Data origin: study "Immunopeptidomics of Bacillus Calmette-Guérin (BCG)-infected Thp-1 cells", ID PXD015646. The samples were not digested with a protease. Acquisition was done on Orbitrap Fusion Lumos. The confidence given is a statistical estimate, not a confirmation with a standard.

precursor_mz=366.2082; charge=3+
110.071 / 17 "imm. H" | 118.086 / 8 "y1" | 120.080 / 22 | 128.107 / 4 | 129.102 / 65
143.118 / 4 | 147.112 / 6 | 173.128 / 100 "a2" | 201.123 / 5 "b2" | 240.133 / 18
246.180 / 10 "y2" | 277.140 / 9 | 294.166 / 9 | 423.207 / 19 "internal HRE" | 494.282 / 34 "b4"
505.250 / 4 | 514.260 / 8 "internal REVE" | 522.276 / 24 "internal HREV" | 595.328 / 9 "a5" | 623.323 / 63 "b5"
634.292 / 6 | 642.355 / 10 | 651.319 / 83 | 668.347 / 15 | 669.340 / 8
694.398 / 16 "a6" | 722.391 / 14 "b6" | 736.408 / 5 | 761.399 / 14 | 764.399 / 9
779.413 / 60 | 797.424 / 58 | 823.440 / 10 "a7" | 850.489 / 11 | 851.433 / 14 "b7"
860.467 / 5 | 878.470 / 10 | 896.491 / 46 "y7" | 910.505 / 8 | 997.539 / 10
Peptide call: SLHREVEKV, probability 99%
Modifications: none
Theoretical neutral mass: 1095.6037 Da
Precursor mass error: -0.8 ppm
Bond coverage: 6 of 8
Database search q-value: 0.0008
From protein: Nuclear pore glycoprotein p62 (NUP62, P37198)
Position in protein: 374-382